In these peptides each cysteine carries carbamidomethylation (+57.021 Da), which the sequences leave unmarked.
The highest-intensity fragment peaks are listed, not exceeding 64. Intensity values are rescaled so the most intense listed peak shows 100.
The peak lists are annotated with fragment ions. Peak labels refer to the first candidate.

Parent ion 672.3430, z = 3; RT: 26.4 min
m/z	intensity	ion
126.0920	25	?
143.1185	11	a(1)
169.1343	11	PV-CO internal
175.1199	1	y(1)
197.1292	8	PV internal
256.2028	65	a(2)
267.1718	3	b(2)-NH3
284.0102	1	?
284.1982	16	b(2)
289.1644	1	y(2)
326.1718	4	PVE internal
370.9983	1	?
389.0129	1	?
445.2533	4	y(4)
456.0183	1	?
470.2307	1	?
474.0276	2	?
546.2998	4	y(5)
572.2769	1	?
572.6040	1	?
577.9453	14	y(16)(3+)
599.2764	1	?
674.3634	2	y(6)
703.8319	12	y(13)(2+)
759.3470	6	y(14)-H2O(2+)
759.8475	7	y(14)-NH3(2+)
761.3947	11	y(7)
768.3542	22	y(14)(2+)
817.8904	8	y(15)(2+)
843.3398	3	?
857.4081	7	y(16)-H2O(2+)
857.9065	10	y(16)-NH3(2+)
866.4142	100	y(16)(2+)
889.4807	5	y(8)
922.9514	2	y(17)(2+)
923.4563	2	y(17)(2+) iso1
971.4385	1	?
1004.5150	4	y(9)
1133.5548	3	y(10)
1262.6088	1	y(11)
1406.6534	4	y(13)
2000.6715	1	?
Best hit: (+42.01)-KLPVEGSEEDKSQTGVNR
Match probability: 99%
Explained intensity: 89%
Order not fixed by the main ion series: G6-S7, G15-V16

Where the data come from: The origin of the sample is Homo sapiens. The digesting enzyme was trypsin. Ion dissociation was performed by HCD.